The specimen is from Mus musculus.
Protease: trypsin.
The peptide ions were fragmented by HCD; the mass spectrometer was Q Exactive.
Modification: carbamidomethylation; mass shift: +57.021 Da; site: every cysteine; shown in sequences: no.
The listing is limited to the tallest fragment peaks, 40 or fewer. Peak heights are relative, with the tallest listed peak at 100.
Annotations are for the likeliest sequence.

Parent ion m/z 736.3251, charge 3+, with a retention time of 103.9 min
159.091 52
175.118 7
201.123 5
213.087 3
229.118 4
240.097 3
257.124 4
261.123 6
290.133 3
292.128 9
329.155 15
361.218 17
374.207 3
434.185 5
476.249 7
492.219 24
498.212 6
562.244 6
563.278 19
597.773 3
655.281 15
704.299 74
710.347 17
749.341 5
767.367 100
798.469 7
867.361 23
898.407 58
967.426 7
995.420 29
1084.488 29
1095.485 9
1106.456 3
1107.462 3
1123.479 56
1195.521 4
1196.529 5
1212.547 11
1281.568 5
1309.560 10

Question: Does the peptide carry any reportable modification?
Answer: No, nothing to report.

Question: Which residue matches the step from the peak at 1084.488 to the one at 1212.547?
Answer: The gap amounts to 128.059; the matching residue is glutamine (Q) at residue mass 128.059.

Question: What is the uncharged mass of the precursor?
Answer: It is 2205.953 Da, since (m/z − 1.00728) × 3 gives that value.

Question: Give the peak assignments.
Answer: imm W at 159.091; y1 at 175.118; internal-PD at 213.087; internal-QQ at 257.124; internal-YP at 261.123; internal-YQ at 292.128; b3 at 329.155; y3 at 361.218; b7 2+ at 434.185; y4 at 476.249; b4 at 492.219; b8 2+ at 498.212; b9 2+ at 562.244; y5 at 563.278; y10-H2O 2+ at 597.773; b10 2+ at 655.281; b6 at 704.299; y6 at 710.347; y7 at 767.367; b7 at 867.361; y8 at 898.407; a8 at 967.426; b8 at 995.420; y9 at 1084.488; a9 at 1095.485; b9-NH3 at 1106.456; b9-NH3 13C at 1107.462; b9 at 1123.479; y10-NH3 at 1195.521; y10-NH3 13C at 1196.529; y10 at 1212.547; a10 at 1281.568; b10 at 1309.560

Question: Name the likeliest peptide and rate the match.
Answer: RGDYPDYQQWMGFSDSVR (very strong, 99%)

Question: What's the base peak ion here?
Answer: m/z 767.367 is y7: the last 7 residues (GFSDSVR), charge 1+.

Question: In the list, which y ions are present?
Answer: y1, y3, y4, y5, y6, y7, y8, y9 and y10.